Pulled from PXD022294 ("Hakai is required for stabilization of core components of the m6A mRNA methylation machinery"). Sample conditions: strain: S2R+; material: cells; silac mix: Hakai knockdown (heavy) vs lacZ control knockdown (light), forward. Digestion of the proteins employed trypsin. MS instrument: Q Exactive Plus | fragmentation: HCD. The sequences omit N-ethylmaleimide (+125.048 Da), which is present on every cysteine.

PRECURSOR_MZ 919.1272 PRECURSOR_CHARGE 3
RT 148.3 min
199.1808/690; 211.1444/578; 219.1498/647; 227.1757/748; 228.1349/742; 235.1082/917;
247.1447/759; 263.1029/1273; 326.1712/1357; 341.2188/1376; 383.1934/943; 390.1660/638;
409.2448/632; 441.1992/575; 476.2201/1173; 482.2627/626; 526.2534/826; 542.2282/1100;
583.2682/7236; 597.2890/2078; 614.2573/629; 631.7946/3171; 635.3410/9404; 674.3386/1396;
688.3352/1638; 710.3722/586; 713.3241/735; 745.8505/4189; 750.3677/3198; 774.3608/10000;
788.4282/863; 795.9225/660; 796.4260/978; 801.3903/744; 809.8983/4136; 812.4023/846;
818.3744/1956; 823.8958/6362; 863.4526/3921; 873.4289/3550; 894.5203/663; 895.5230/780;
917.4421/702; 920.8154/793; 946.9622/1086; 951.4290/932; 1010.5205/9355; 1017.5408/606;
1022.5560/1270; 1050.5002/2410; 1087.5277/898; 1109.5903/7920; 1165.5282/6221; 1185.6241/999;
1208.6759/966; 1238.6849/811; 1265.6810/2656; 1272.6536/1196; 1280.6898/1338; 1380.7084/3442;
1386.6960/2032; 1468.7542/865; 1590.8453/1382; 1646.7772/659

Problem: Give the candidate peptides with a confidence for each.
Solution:
1. DFVDHVTHVDPIDGVVFIDPEYVK (confidence 0.99)

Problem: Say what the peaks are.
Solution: int(PI) at 211.1444, int(FV-CO) at 219.1498, a2 at 235.1082, int(FV) at 247.1447, b2 at 263.1029, int(DPI) at 326.1712, int(PIDG) at 383.1934, int(PEY) at 390.1660, y3 at 409.2448, int(DPID) at 441.1992, b8^2 at 476.2201, int(PIDGV) at 482.2627, b10^2 at 583.2682, b5 at 614.2573, b11^2 at 631.7946, y5 at 635.3410, b12^2 at 688.3352, b6 at 713.3241, b13^2 at 745.8505, y6 at 750.3677, b14^2 at 774.3608, y14^2 at 795.9225, y14^2 iso1 at 796.4260, b15^2 at 823.8958, y7 at 863.4526, b16^2 at 873.4289, b17^2 at 946.9622, b8 at 951.4290, y8 at 1010.5205, b9 at 1050.5002, y9 at 1109.5903, b10 at 1165.5282, y11 at 1265.6810, y12 at 1380.7084, y14 at 1590.8453, b15 at 1646.7772